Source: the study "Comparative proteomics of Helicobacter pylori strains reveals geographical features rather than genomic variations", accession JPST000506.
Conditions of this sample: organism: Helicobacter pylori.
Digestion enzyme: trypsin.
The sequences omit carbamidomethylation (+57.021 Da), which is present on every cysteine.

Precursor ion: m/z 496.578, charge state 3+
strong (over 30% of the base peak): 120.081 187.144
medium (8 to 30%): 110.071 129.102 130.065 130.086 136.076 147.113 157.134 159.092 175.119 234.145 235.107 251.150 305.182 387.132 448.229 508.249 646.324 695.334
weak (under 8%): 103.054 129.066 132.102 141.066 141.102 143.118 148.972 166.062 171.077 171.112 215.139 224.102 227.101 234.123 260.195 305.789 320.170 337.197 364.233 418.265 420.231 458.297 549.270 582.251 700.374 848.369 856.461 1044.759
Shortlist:
1. LHLESDFPECLK (99%)
Modified residues: only the fixed ones
Elemental formula: C66H102N16O21S
Calculated mass: 1486.7126 Da
Share of listed intensity explained: 54%
Cleavages seen: 8 of 11
Organism: Helicobacter pylori
Precursor neutral mass: 1486.712 Da
Residues whose order the peaks leave open: L1-H2, E4-D6
Labelled peaks: y1+ at 147.113, y2+ at 260.195, y3+ at 420.231, y4+ at 549.270, y5+ at 646.324, b2+ at 251.150, b3+ at 364.233, b6+ at 695.334, y1-H2O+ at 129.102, y1-NH3+ at 130.086, internal-PE at 227.101, internal-PEC at 387.132, imm. H at 110.071, imm. F at 120.081